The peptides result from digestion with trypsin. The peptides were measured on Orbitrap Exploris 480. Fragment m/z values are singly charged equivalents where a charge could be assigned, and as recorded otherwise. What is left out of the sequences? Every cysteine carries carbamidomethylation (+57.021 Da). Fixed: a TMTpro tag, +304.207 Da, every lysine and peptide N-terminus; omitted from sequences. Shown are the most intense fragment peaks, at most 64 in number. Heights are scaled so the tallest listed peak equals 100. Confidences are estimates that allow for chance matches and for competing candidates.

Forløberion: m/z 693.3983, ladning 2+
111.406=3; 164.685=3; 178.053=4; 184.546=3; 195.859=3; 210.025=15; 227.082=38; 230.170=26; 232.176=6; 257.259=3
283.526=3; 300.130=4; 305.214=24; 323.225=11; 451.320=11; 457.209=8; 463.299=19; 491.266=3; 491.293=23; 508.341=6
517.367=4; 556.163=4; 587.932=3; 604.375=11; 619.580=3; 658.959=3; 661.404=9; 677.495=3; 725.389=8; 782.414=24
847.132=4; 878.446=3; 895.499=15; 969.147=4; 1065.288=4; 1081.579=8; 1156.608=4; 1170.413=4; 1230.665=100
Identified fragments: 451.320 is y1 +K, 508.341 is y2 +G, 725.389 is y4 +GC, 782.414 is y5 +G, 895.499 is y6 +L, 491.293 is b1 +W, 604.375 is b2 +L, 661.404 is b3 +G, 878.446 is b5 +GC, 463.299 is a1, 305.214 is tag ion
Match: WLGGCGK
Probability: 98%
Mods: only the fixed ones
Chemical formula: C50[13C]14H102N12[15N]4O15S
Mass error: +2.7 ppm
Share of listed intensity explained: 35%
Cleavages seen: 5 of 6
Order not shown by the fragments: G4-C5